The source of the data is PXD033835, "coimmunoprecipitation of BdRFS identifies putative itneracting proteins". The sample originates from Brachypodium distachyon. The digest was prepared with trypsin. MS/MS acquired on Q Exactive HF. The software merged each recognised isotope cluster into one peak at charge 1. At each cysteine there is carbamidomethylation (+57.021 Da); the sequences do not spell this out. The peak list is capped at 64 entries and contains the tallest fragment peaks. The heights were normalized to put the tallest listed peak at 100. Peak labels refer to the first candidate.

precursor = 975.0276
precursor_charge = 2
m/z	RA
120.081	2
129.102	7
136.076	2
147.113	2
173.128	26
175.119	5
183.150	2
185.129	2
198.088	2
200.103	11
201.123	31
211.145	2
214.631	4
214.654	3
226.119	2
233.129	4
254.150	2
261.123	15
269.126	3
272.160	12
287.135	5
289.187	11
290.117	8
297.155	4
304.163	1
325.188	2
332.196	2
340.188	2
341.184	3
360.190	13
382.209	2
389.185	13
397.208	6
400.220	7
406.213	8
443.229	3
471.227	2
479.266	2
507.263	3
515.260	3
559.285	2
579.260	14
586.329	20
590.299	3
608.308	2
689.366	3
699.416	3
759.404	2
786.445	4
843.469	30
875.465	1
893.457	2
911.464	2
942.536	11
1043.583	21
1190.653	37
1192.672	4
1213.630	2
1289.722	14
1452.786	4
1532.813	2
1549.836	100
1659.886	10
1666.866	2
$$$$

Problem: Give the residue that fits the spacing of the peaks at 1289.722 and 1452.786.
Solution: Delta = 163.064; match: tyrosine (Y) (residue mass 163.063).

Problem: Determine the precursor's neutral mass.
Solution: Subtract 1.00728 from the m/z and multiply the result by 2: 1948.041 Da.

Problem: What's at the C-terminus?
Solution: R, that is, arginine.

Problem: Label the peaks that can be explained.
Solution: imm. F at 120.081, imm. Y at 136.076, a2 at 173.128, y1 at 175.119, internal LP-CO at 183.150, internal IA at 185.129, internal AQ at 200.103, b2 at 201.123, internal LP at 211.145, internal QP at 226.119, internal PY-CO at 233.129, b3-H2O at 254.150, internal PY at 261.123, b3 at 272.160, y2-NH3 at 287.135, internal AQP at 297.155, y2 at 304.163, internal PYV at 360.190, b4-H2O at 382.209, b4 at 400.220, b5-H2O at 479.266, internal PYVF at 507.263, y5 at 586.329, internal PYVFT at 608.308, y6 at 699.416, b7 at 759.404, y7 at 786.445, y8 at 843.469, y9 at 942.536, y10 at 1043.583, y11 at 1190.653, y12 at 1289.722, y13 at 1452.786, y14-NH3 at 1532.813, y14 at 1549.836, y15-H2O at 1659.886

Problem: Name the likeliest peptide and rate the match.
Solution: SIAQPYVFTVGSLPGKER
Estimated confidence: secure

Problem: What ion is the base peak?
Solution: m/z 1549.836 is identified as y14, representing the last 14 residues (PYVFTVGSLPGKER), charge 1+.